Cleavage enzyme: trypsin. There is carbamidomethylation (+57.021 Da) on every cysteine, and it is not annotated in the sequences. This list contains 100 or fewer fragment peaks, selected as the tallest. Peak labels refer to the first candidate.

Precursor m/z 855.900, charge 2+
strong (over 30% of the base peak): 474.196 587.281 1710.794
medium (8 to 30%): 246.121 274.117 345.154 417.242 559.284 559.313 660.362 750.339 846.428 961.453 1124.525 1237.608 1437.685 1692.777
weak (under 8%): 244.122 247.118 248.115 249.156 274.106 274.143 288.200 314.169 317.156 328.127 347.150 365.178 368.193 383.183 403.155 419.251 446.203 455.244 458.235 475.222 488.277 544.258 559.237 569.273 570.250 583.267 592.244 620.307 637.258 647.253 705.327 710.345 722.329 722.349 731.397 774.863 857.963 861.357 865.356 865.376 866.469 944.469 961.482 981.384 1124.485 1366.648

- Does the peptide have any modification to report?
  No modifications to list.

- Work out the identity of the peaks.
    288.200 y2
  417.242 y3
  488.277 y4
  559.313 y5
  660.362 y6
  731.397 y7
  846.428 y8
  961.453 y9
  1124.525 y10
  1237.608 y11
  1366.648 y12
  1437.685 y13
  274.117 b2
  345.154 b3
  474.196 b4
  587.281 b5
  750.339 b6
  865.376 b7
  710.345 y13-18(2+)
  569.273 b5-18
  246.121 a2
  317.156 a3
  446.203 a4
  559.284 a5
  722.349 a6
  1710.794 precursor
  314.169 int IAE

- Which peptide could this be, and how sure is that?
  CIAEIYDDATAAEIR (almost certain, 99%)

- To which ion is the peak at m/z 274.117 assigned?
  m/z 274.117 = b2; the first 2 residues (CI), charge 1+.